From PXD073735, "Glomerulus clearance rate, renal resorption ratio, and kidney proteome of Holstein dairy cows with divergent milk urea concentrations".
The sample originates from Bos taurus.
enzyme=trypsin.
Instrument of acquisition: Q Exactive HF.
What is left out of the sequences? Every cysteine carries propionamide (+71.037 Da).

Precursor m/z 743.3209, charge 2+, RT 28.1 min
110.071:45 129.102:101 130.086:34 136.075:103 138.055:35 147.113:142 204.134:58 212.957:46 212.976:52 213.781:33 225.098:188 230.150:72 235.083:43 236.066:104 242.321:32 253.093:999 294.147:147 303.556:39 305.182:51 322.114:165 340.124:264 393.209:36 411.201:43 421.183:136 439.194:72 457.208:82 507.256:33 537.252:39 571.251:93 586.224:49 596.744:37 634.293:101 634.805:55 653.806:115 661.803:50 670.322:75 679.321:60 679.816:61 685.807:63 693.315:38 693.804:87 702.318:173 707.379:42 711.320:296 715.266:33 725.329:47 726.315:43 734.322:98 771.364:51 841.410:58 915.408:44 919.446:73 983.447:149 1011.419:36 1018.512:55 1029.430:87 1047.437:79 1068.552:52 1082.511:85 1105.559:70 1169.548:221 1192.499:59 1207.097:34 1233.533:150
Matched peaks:
y1+ 147.113
y2+ 294.147
y3+ 457.208
y4+ 571.251
y6+ 771.364
y8+ 1047.437
y10+ 1233.533
y11++ 685.807
b2+ 253.093
b3+ 340.124
b4+ 439.194
b5+ 586.224
b6+ 715.266
b9+ 1029.430
b10+ 1192.499
b10++ 596.744
y1-H2O+ 129.102
y1-NH3+ 130.086
y2-CH4SO+ 230.150
y3-CH4SO+ 393.209
y4-CH4SO+ 507.256
y8-CH4SO+ 983.447
y9-CH4SO+ 1082.511
y10-CH4SO+ 1169.548
y11-CH4SO++ 653.806
b2-H2O+ 235.083
b3-H2O+ 322.114
b4-H2O+ 421.183
b9-H2O+ 1011.419
a2+ 225.098
parent-CH4SO++ 711.320
parent-H2O++ 734.322
immonium H 110.071
immonium Y 136.075
Sequences that fit:
1. DHSVM(ox)ESLNYM(ox)K (99%)
Elemental formula: C61H96N16O23S2; Calculated monoisotopic mass: 1484.6276 Da; Matched intensity: 71%; Bonds covered: 10 of 11; Observed mass: 1484.627 Da